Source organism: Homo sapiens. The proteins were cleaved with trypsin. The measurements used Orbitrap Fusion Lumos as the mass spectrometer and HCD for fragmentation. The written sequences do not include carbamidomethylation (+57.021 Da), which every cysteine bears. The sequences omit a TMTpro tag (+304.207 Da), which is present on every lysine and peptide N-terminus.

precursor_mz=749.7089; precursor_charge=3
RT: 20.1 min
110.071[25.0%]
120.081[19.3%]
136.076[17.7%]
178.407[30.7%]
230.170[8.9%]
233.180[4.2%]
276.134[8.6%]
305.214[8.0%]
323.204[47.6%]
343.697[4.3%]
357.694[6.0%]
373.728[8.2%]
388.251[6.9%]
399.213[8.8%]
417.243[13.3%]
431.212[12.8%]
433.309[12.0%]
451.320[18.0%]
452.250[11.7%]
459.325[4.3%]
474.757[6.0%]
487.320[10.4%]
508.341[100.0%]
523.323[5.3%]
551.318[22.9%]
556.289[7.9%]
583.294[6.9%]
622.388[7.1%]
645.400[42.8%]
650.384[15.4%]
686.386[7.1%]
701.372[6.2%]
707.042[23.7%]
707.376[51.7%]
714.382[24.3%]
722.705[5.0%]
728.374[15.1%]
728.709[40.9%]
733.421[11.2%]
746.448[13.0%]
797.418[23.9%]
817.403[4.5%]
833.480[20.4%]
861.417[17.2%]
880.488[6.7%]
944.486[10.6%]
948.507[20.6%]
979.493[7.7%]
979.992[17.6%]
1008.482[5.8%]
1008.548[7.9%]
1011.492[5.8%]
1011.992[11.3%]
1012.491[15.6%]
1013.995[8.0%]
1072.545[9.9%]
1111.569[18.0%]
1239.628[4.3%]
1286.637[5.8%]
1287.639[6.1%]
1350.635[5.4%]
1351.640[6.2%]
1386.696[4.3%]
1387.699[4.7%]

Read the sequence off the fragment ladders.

For the precursor at m/z 749.7089 in charge state 3+, the neutral mass is 2246.105 Da.

y ions, from the C-terminus, starting at water plus a proton (19.018):
y1 451.320: +432.302 = K(+304.21)
y2 508.341: +57.021 = G
y3 645.400: +137.059 = H
y4 746.448: +101.048 = T
y5 833.480: +87.032 = S
y6 948.507: +115.027 = D
y7 1111.569: +163.062 = Y
y8 1239.628: +128.059 = Q
y9 1386.696: +147.068 = F
Remainder from the last y ion to MH+: 860.42 = an unresolved gap

Start at 1.007 (a proton) and follow the b series from the N-terminus:
b1 452.250: +451.243 = M(+15.99) with the terminal +304.21
b2 551.318: +99.068 = V
b3 714.382: +163.064 = Y
b4 861.417: +147.035 = M(+15.99)
b5 1008.482: +147.065 = F

M[Oxidation]VYM[Oxidation]FQYDSTHGK, calculated mass 2246.100 Da, is the peptide that was matched.

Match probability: 99%
Assignments: 451.32 (y1); 508.34 (y2); 645.40 (y3); 323.20 (y3^2); 746.45 (y4); 373.73 (y4^2); 833.48 (y5); 417.24 (y5^2); 948.51 (y6); 474.76 (y6^2); 1111.57 (y7); 556.29 (y7^2); 1239.63 (y8); 1386.70 (y9); 452.25 (b1); 551.32 (b2); 714.38 (b3); 861.42 (b4); 1008.48 (b5); 433.31 (y1-H2O); 487.32 (b2-CH4SO); 650.38 (b3-CH4SO); 797.42 (b4-CH4SO); 944.49 (b5-CH4SO); 1072.55 (b6-CH4SO); 1350.64 (b8-CH4SO); 523.32 (a2); 686.39 (a3); 728.37 (precursor-CH4SO^3); 276.13 (int FQ); 110.07 (imm. H); 120.08 (imm. F); 136.08 (imm. Y); 305.21 (cleaved tag); 1351.64 (b8-CH4SO 13C); 1387.70 (y9 13C)